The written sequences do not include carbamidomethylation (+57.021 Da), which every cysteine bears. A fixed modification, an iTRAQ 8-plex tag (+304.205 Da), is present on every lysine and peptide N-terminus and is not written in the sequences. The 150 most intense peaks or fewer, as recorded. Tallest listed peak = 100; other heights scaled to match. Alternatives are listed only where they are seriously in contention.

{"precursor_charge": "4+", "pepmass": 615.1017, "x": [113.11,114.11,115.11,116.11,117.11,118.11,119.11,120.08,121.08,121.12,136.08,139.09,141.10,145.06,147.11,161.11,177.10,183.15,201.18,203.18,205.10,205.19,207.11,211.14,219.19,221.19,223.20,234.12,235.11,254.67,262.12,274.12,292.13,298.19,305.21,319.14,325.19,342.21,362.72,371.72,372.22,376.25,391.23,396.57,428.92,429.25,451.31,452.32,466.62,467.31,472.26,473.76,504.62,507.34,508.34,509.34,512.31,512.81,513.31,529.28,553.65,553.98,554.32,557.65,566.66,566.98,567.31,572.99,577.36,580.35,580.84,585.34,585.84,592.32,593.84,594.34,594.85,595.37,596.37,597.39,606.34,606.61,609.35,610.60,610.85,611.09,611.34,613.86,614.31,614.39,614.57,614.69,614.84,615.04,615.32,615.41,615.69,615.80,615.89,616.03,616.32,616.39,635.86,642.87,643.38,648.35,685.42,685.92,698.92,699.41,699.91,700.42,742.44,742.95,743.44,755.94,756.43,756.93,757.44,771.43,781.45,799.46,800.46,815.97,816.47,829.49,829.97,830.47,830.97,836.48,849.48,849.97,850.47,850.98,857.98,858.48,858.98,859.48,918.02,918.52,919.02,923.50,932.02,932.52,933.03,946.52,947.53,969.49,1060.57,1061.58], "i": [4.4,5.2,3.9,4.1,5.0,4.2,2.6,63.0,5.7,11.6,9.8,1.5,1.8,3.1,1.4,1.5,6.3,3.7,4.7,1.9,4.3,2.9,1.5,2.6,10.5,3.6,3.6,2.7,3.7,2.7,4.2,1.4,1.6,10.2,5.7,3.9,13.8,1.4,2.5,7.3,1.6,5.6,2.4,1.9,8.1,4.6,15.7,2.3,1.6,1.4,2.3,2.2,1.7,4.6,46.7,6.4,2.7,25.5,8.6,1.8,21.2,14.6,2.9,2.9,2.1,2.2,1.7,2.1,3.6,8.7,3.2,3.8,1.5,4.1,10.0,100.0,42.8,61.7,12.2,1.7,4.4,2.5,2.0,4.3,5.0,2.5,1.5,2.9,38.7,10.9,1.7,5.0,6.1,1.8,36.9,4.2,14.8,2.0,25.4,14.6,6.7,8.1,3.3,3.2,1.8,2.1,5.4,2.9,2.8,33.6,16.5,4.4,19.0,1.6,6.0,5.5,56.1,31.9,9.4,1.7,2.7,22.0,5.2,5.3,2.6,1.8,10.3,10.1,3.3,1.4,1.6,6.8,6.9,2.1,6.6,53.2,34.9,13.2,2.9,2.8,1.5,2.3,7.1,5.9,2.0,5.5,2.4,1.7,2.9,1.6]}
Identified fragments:
ion	m/z
y1 +K	451.31
y2 +G	508.34
y2++	254.67
y3 +S	595.37
y3++	298.19
y4 +F	742.44
y4++	371.72
y5 +G	799.46
y6 +F	946.52
y6++	473.76
y7 +N	1060.57
y9++ +PL	635.86
b1 +A	376.25
b3 +TD	592.32
b4++ +K	512.81
b5++ +Y	594.34
b6++ +P	642.87
b7++ +L	699.41
b8++ +N	756.43
b9++ +F	829.97
b10++ +G	858.48
b11++ +F	932.02
y3-H2O	577.36
y4-H2O++	362.72
y5-H2O	781.45
y5-H2O++	391.23
b5-H2O++	585.34
b10-H2O++	849.48
b10-NH3++	849.97
b11-NH3++	923.50
precursor-H2O++++	610.60
precursor-NH3++++	610.85
internal SG	145.06
internal FG-CO	177.10
internal PL-CO	183.15
internal FG	205.10
internal FS-CO	207.11
internal PL	211.14
internal NF-CO	234.12
internal FS	235.11
internal NF	262.12
internal NFG	319.14
internal PLN	325.19
internal PLNF	472.26
internal PLNFG	529.28
internal KY	596.37
Y immonium	136.08
whole tag	305.21
reporter ion	113.11
reporter ion	114.11
reporter ion	115.11
reporter ion	116.11
reporter ion	117.11
reporter ion	118.11
reporter ion	119.11
reporter ion	121.12
y4++ M+1	372.22
y1 M+1	452.32
y2 M+1	509.34
b4++ M+1	513.31
b5++ M+1	594.85
precursor-NH3++++ M+1	611.09
precursor-NH3++++ M+2	611.34
b6++ M+1	643.38
b7++ M+1	699.91
b7++ M+2	700.42
y4 M+1	743.44
b8++ M+1	756.93
b8++ M+2	757.44
y5 M+1	800.46
b9++ M+1	830.47
b9++ M+2	830.97
b10-NH3++ M+1	850.47
b10-NH3++ M+2	850.98
b10++ M+1	858.98
b10++ M+2	859.48
b11++ M+1	932.52
y6 M+1	947.53
Ranked matches:
  ATDKYPLNFGFSGK, probability 99%
Calculated monoisotopic mass: 2456.3832 Da
Share of listed intensity explained: 66%
Cleavages seen: 12 of 13
From protein: urease (PTTT1_LOCUS42057, A0A8J9TAZ5)
Residues the ladder does not order: T2-D3

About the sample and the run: Organism of origin: Phaeodactylum tricornutum. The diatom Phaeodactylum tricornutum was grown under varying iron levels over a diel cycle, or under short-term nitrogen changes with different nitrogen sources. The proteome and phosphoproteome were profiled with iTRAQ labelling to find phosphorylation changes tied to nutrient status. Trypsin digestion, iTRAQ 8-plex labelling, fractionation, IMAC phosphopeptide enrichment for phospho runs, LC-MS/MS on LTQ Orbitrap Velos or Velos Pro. Recorded for this sample: material: cells. The protease used was trypsin. Acquisition was done on LTQ Orbitrap Velos.